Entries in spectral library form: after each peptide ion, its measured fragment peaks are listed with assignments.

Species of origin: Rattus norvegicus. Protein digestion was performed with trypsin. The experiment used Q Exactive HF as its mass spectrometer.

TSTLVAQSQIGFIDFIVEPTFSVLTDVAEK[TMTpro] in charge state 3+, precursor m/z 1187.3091
	120.081: 324 [imm. F]
	138.055: 134
	171.113: 62 [internal VA]
	181.097: 113 [internal PT-H2O]
	199.108: 109 [internal PT]
	204.087: 115
	229.118: 61 [internal ID]
	272.124: 104 [b3-H2O]
	274.092: 74
	305.215: 63 [tag ion]
	328.165: 106 [internal PTF-H2O]
	346.177: 71 [internal PTF]
	349.188: 60
	376.187: 111 [internal FID]
	385.208: 133 [b4-H2O]
	403.218: 138 [b4]
	415.198: 239
	433.209: 165 [internal GFID]
	451.320: 610 [y1]
	466.268: 64
	484.277: 91 [b5-H2O]
	496.256: 73
	502.288: 196 [b5]
	514.265: 179
	528.277: 60
	532.275: 95 [internal PTFSV]
	546.293: 65
	555.314: 71 [b6-H2O]
	562.352: 65 [y2-H2O]
	573.324: 87 [b6]
	580.279: 91
	580.363: 602 [y2]
	627.348: 83
	643.308: 82
	645.359: 112 [internal PTFSVL]
	651.400: 999 [y3]
	665.366: 62
	683.371: 71 [b7-H2O]
	693.360: 90
	701.383: 134 [b7]
	750.468: 441 [y4]
	761.382: 76
	774.407: 63
	788.415: 76 [b8]
	861.435: 144
	865.495: 504 [y5]
	898.460: 98 [b9-H2O]
	916.472: 127 [b9]
	960.480: 116
	966.543: 746 [y6]
	1011.541: 111 [b10-H2O]
	1029.556: 246 [b10]
	1061.619: 61 [y7-H2O]
	1079.628: 637 [y7]
	1086.579: 101 [b11]
	1178.697: 134 [y8]
	1233.647: 127 [b12]
	1265.729: 226 [y9]
	1346.733: 69 [b13]
	1412.797: 61 [y10]
	1461.761: 122 [b14]
	1592.891: 71 [y12-H2O]
	1610.897: 416 [y12]
	1739.942: 71 [y13]
Confidence in the match: high

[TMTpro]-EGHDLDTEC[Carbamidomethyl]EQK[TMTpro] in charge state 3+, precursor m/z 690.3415
	110.071: 126 [imm. H]
	138.055: 23
	175.119: 22
	199.071: 21
	201.124: 26 [internal DL-CO]
	229.119: 34 [internal DL]
	230.170: 65
	233.181: 24
	253.093: 17 [internal HD]
	262.086: 19 [internal EC[Carbamidomethyl]-CO]
	272.070: 18 [internal EC[Carbamidomethyl]-H2O]
	290.081: 55 [internal EC[Carbamidomethyl]]
	305.215: 85 [tag ion]
	323.225: 87
	363.181: 30 [b4-H2O++]
	371.685: 46
	388.288: 55
	406.263: 18 [a1]
	418.298: 19
	434.258: 71 [b1]
	451.320: 349 [y1]
	477.236: 54 [b6-H2O++]
	485.742: 40
	491.279: 112 [b2]
	514.752: 25
	518.756: 20
	548.373: 116
	561.369: 22 [y2-H2O]
	562.352: 130 [y2-NH3]
	579.379: 233 [y2]
	600.343: 205 [a3]
	628.338: 321 [b3]
	645.318: 20
	667.307: 22
	671.379: 102
	673.384: 25
	708.422: 191 [y3]
	732.347: 31
	743.365: 999 [b4]
	816.354: 18
	828.454: 71 [a5]
	851.426: 35 [y4-NH3]
	856.449: 217 [b5]
	861.391: 39
	868.450: 216 [y4]
	954.945: 21
	971.476: 722 [b6]
	979.485: 29 [y5-H2O]
	997.496: 87 [y5]
	1044.528: 20 [a7]
	1054.513: 358 [b7-H2O]
	1072.524: 134 [b7]
	1098.541: 76 [y6]
	1155.560: 40
	1157.542: 31
	1173.573: 60 [a8]
	1183.556: 126 [b8-H2O]
	1201.566: 160 [b8]
	1213.571: 49 [y7]
	1270.587: 57
	1361.601: 46 [b9]
	1399.631: 22
	1490.641: 28 [b10]
	2596.455: 34
Confidence in the match: high